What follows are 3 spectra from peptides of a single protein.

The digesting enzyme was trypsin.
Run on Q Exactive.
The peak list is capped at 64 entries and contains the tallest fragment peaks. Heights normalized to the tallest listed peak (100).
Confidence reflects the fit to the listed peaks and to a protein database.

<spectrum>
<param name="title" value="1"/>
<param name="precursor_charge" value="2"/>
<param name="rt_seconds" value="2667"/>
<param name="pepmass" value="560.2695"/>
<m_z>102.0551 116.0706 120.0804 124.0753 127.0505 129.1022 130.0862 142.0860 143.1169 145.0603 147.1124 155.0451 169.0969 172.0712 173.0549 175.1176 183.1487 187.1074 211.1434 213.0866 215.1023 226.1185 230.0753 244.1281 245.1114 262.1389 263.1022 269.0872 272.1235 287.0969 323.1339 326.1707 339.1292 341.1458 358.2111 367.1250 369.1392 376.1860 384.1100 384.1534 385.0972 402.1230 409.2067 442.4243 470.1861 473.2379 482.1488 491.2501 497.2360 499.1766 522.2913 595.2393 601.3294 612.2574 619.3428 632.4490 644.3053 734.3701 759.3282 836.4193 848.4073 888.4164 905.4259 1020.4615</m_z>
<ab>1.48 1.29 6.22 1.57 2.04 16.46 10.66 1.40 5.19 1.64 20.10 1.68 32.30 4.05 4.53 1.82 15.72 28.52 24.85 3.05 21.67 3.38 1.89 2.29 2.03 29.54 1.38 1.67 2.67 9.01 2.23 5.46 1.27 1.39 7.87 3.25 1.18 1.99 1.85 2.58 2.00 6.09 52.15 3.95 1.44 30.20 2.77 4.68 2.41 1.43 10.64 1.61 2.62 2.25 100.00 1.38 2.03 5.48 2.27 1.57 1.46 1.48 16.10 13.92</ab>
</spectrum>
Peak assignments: y1 = 147.1124, y2 = 262.1389, y3 = 409.2067, y4 = 522.2913, y5 = 619.3428, y6 = 734.3701, y7 = 848.4073, y8 = 905.4259, y9 = 1020.4615, b2 = 215.1023, b3 = 272.1235, y1-H2O = 129.1022, y1-NH3 = 130.0862, y2-NH3 = 245.1114, y5-H2O = 601.3294, b4-NH3 = 369.1392, a2 = 187.1074, a3 = 244.1281, int(DG-CO) = 145.0603, int(GN) = 172.0712, int(DG) = 173.0549, int(PL-CO) = 183.1487, int(PL) = 211.1434, int(DP) = 213.0866, int(ND) = 230.0753, int(FD) = 263.1022, int(DGN) = 287.0969, int(DPL) = 326.1707, int(PLF) = 358.2111, int(LFD) = 376.1860, int(GNDP) = 384.1534, int(DGND) = 402.1230, int(DPLF) = 473.2379, immonium F = 120.0804
Peptide matches:
#1 VDGNDPLFDK | almost certain

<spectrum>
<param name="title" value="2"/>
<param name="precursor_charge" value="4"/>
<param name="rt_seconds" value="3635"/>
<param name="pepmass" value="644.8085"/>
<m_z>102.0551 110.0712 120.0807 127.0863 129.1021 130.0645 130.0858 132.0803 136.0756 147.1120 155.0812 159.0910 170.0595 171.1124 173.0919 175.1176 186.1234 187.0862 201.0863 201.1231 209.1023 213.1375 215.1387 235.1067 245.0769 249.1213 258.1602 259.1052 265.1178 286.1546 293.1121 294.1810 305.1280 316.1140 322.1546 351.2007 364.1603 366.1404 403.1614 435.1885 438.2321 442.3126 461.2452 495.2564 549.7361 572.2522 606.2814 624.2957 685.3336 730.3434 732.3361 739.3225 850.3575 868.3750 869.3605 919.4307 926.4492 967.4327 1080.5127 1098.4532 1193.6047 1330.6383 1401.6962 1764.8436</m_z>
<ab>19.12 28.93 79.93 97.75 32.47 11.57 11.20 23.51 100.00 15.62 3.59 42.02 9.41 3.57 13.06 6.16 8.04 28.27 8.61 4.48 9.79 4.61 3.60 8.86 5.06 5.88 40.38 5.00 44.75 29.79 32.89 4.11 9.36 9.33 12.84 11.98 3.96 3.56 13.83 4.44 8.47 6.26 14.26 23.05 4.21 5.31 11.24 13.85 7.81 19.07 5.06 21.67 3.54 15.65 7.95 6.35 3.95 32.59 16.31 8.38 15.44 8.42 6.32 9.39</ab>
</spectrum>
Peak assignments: y1 = 147.1120, y2 = 294.1810, y3 = 351.2007, y4 = 438.2321, y5 = 495.2564, y6 = 624.2957, y7 = 739.3225, y8 = 868.3750, y9 = 967.4327, y10 = 1080.5127, y11 = 1193.6047, y12 = 1330.6383, y13 = 1401.6962, y16 = 1764.8436, y17²⁺ = 926.4492, b2 = 286.1546, b15²⁺ = 919.4307, y1-H2O = 129.1021, y1-NH3 = 130.0858, y6-H2O = 606.2814, y8-H2O = 850.3575, a2 = 258.1602, int(HA) = 209.1023, int(FS) = 235.1067, int(ED) = 245.0769, int(YE-CO) = 265.1178, int(YE) = 293.1121, int(PEH) = 364.1603, int(PEHAH) = 572.2522, int(PEHAHL) = 685.3336, immonium E = 102.0551, immonium H = 110.0712, immonium F = 120.0807, immonium Y = 136.0756, immonium W = 159.0910
Peptide matches:
#1 VWYEFSPEHAHLIVEDEGSGFK | almost certain

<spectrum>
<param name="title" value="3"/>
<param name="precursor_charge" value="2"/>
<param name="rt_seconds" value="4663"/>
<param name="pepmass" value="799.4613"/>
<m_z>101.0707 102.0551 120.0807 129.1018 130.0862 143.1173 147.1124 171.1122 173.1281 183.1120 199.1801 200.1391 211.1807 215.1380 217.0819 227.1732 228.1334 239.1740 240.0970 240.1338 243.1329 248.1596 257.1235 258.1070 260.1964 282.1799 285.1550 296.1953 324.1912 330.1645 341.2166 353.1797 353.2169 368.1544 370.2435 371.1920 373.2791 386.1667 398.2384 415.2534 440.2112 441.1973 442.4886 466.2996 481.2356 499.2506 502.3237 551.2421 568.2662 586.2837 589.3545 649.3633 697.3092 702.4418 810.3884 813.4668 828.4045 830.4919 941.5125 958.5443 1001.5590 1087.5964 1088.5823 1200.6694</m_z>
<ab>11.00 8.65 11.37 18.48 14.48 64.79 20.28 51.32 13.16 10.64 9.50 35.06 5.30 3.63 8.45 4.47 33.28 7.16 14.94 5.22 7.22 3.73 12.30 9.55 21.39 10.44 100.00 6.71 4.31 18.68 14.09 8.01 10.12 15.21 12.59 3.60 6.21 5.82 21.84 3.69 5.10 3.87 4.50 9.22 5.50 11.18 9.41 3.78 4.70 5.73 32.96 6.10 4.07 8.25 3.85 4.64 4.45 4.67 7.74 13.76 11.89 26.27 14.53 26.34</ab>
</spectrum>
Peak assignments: y1 = 147.1124, y2 = 260.1964, y3 = 373.2791, y4 = 502.3237, y5 = 589.3545, y6 = 702.4418, y7 = 830.4919, y9 = 1087.5964, y10 = 1200.6694, b2 = 171.1122, b3 = 285.1550, b4 = 398.2384, y1-H2O = 129.1018, y1-NH3 = 130.0862, y7-NH3 = 813.4668, a2 = 143.1173, a4 = 370.2435, int(LL-CO) = 199.1801, int(IN-CO) = 200.1391, int(LE-CO) = 215.1380, int(SE) = 217.0819, int(LL) = 227.1732, int(IN) = 228.1334, int(EQ-H2O) = 240.0970, int(LE) = 243.1329, int(QQ) = 257.1235, int(EQ) = 258.1070, int(ISE) = 330.1645, int(INL) = 341.2166, int(LEQ-H2O) = 353.1797, int(EQQ-H2O) = 368.1544, int(LEQ) = 371.1920, int(EQQ) = 386.1667, int(LEQQ) = 499.2506, immonium Q = 101.0707, immonium E = 102.0551
Peptide matches:
#1 GINLLEQQISEIIK | almost certain

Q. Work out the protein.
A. Histidine kinase/HSP90-like ATPase domain-containing protein (HMPREF9195_01938, A0AA87TG24, Treponema medium).

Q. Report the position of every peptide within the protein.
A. VDGNDPLFDK (7-16), GINLLEQQISEIIK (48-61), VWYEFSPEHAHLIVEDEGSGFK (78-99).

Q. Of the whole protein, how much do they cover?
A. Residues covered: 46; residues in the protein: 179; coverage: 26%.